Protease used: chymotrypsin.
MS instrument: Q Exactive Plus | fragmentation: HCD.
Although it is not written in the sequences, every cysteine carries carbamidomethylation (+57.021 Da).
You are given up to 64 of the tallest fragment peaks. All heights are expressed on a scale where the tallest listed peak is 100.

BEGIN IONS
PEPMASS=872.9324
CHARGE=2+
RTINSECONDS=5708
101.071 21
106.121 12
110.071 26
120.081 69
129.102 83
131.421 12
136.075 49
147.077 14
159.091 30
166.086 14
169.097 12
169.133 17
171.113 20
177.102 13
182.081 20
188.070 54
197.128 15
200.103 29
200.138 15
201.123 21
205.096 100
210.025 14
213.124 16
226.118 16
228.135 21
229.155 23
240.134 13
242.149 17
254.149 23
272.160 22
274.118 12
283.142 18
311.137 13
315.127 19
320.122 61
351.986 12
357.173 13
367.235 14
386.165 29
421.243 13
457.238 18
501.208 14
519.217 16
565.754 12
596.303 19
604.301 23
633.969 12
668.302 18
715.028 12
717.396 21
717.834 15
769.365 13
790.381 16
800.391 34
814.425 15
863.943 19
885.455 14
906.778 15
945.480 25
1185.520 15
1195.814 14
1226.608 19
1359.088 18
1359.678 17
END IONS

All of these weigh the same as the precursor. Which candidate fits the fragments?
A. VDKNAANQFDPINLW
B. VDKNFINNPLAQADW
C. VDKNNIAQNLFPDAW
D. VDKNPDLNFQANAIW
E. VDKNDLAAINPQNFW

B, i.e. VDKNFINNPLAQADW. Matches among the b and y ions: 2 for A, 8 for B, 2 for C, 2 for D and 2 for E.

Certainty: 0.99
Marked peaks:
205.10: y1
320.12: y2
519.22: y4
800.39: y7
457.24: b4
604.30: b5
717.40: b6
945.48: b8
501.21: y4-H2O
315.13: QAD internal
386.17: AQAD internal
596.30: PLAQAD internal
101.07: imm(Q)
120.08: imm(F)
159.09: imm(W)